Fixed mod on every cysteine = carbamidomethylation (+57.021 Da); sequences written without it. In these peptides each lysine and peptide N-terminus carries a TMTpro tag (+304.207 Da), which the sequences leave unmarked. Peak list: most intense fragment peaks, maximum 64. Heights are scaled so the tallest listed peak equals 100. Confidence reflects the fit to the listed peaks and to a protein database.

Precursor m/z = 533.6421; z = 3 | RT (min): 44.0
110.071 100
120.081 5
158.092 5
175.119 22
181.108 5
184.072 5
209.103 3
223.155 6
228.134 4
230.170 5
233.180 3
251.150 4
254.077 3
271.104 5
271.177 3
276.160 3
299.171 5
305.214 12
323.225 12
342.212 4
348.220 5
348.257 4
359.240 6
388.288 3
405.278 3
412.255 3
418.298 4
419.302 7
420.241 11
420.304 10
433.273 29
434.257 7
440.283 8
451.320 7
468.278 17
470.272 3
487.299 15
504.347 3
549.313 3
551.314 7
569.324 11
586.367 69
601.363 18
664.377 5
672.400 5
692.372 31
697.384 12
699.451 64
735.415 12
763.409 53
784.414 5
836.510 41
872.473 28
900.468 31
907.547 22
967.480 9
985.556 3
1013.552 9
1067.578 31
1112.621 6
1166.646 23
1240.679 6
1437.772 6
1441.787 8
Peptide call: QVCAHIVQAIR (almost certain, 99%)
Mods: only the fixed ones | Molecular formula: C63[13C]7H120N20[15N]2O18S | Error: -0.2 ppm | Source protein: RCR-type E3 ubiquitin transferase (Mycbp2, A0A8I6A2N3) | Position in protein: 4155-4165 | Stretches of unproven order: A9-I10
Annotated peaks:
110.071 100 H immonium
120.081 5 unassigned
158.092 5 y1-17
175.119 22 y1
181.108 5 int AH-28
184.072 5 unassigned
209.103 3 int AH
223.155 6 int HI-28
228.134 4 int VQ
230.170 5 unassigned
233.180 3 unassigned
251.150 4 int HI
254.077 3 unassigned
271.104 5 unassigned
271.177 3 y2-17
276.160 3 unassigned
299.171 5 int VQA
305.214 12 tag ion
323.225 12 unassigned
342.212 4 y3-17
348.220 5 unassigned
348.257 4 unassigned
359.240 6 y3
388.288 3 unassigned
405.278 3 a1
412.255 3 int IVQA
418.298 4 unassigned
419.302 7 unassigned
420.241 11 unassigned
420.304 10 unassigned
433.273 29 b1
434.257 7 unassigned
440.283 8 unassigned
451.320 7 unassigned
468.278 17 unassigned
470.272 3 y4-17
487.299 15 y4
504.347 3 a2
549.313 3 unassigned
551.314 7 unassigned
569.324 11 unassigned
586.367 69 y5
601.363 18 unassigned
664.377 5 a3
672.400 5 unassigned
692.372 31 b3
697.384 12 unassigned
699.451 64 y6
735.415 12 a4
763.409 53 b4
784.414 5 unassigned
836.510 41 y7
872.473 28 a5
900.468 31 b5
907.547 22 y8
967.480 9 unassigned
985.556 3 a6
1013.552 9 b6
1067.578 31 y9
1112.621 6 b7
1166.646 23 y10
1240.679 6 b8
1437.772 6 unassigned
1441.787 8 unassigned

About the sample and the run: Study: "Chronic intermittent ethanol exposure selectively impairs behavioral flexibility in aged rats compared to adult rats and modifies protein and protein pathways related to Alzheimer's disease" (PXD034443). The origin of the sample is Rattus norvegicus. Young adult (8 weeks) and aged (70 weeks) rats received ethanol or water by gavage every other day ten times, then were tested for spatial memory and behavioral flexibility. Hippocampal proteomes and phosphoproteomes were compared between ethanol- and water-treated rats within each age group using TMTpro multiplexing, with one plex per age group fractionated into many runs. Conditions of this sample: material: hippocampus; time: aged (70 weeks old at start); tmt mix: ethanol gavage and water gavage rats; fraction: 7. enzyme=trypsin. The peptides were measured on Q Exactive HF.